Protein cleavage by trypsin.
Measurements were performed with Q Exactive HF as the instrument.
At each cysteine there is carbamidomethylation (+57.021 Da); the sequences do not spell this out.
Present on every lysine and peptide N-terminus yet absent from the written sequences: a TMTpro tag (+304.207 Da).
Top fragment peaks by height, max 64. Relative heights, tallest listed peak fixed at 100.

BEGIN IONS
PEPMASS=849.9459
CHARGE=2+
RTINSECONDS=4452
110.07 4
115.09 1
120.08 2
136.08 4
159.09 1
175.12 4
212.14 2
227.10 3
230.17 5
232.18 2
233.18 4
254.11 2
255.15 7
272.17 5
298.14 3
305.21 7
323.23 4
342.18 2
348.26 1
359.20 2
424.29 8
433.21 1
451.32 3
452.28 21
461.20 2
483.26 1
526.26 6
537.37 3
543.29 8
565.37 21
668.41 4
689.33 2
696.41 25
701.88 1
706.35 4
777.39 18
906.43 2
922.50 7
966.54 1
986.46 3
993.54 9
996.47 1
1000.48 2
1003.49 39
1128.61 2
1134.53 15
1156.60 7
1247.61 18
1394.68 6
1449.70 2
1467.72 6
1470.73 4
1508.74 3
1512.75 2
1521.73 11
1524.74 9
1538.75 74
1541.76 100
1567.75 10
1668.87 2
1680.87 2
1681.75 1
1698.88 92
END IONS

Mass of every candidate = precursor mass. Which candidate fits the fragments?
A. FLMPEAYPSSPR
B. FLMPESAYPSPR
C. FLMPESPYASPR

FLMPEAYPSSPR (A).

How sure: 99%
Peak assignments:
175.12	y1 +R
272.17	y2 +P
359.20	y3 +S
543.29	y5 +PS
706.35	y6 +Y
777.39	y7 +A
906.43	y8 +E
1003.49	y9 +P
1134.53	y10 +M
1247.61	y11 +L
452.28	b1 +F
565.37	b2 +L
696.41	b3 +M
922.50	b5 +PE
993.54	b6 +A
1156.60	b7 +Y
255.15	y2-NH3
342.18	y3-NH3
526.26	y5-NH3
689.33	y6-NH3
986.46	y9-NH3
424.29	a1
537.37	a2
668.41	a3
1128.61	a7
1698.88	precursor
298.14	internal-PEA
461.20	internal-PEAY
120.08	F immonium
136.08	Y immonium
305.21	cleaved tag